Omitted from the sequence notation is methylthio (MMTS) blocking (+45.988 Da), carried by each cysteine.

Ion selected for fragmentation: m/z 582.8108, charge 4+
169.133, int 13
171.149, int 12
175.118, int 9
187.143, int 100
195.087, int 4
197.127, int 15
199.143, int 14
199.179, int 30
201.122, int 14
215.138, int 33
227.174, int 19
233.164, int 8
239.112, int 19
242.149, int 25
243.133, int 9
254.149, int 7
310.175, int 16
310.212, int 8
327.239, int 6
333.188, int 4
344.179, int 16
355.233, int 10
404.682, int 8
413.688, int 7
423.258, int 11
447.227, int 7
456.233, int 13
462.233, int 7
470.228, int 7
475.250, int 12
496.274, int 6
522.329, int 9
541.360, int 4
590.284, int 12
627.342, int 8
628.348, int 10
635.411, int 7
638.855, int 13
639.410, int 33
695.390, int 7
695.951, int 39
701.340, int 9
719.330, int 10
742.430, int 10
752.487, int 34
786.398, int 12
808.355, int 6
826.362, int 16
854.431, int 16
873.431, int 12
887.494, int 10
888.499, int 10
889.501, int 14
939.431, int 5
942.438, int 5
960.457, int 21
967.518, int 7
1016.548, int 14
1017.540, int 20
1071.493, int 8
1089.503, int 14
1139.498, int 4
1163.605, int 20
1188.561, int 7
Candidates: {"THKQDSEILIFEDHLVLYK": "99%"}
Elemental formula: C107H166N26O32; Mass error: -0.9 ppm; Species: Saccharomyces cerevisiae; Order not shown by the fragments: T1-H2, K3-E7, F11-E12, D13-H14, Y18-K19
Fragment annotation: 310.175 = y2 | 423.258 = y3 | 522.329 = y4 | 635.411 = y5 | 887.494 = y7 | 1163.605 = y9 | 695.390 = y11 2+ | 239.112 = b2 | 826.362 = b7 | 413.688 = b7 2+ | 470.228 = b8 2+ | 808.355 = b7-H2O | 404.682 = b7-H2O 2+ | 888.499 = y7 isotope
Another precursor seems to contribute: VVVPVLADSFEQEASR, charge 3, m/z 582.64; its peaks: 175.118 = y1 | 199.143 = b2 | 333.188 = y3 | 590.284 = y5 | 719.330 = y6 | 1139.498 = y10

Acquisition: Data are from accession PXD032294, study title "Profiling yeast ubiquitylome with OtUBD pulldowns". The origin of the sample is Saccharomyces cerevisiae. Conditions of this sample: material: whole cell lysate, affinity pulldown eluate; medium: YPD; time: mid-exponential phase. Digestion was done with trypsin. Instrument for these spectra: Q Exactive.